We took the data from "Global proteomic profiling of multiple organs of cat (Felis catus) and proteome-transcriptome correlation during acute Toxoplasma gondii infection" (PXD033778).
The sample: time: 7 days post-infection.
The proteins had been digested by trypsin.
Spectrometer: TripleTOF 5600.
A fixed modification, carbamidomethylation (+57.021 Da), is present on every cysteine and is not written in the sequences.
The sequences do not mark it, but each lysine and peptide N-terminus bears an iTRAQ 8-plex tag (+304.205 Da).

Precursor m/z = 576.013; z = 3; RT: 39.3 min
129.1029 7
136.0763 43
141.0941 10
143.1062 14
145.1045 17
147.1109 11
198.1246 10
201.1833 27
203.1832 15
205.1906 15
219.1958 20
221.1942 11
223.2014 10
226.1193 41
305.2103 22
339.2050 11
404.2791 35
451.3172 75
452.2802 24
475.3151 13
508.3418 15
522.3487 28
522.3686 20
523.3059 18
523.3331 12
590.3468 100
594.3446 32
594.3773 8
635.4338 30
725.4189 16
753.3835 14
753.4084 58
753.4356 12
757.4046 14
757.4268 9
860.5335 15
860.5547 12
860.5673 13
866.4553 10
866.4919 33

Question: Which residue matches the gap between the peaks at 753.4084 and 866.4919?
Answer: The spacing of 113.0835 matches leucine or isoleucine (L/I), whose residue mass is 113.0841.

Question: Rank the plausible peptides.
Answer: VADYIPQLAK - 0.99

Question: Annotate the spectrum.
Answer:
imm. Y	136.0763
int. PQ-28	198.1246
int. PQ	226.1193
tag ion	305.2103
int. IPQ	339.2050
b1	404.2791
y1	451.3172
b2	475.3151
y2	522.3487
b3	590.3468
y3	635.4338
b4	753.4084
y5	860.5547
b5	866.4919

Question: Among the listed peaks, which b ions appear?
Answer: b1, b2, b3, b4 and b5.

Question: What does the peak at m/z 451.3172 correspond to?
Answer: The ion at m/z 451.3172 is y1, corresponding to the last residue (K), charge 1+.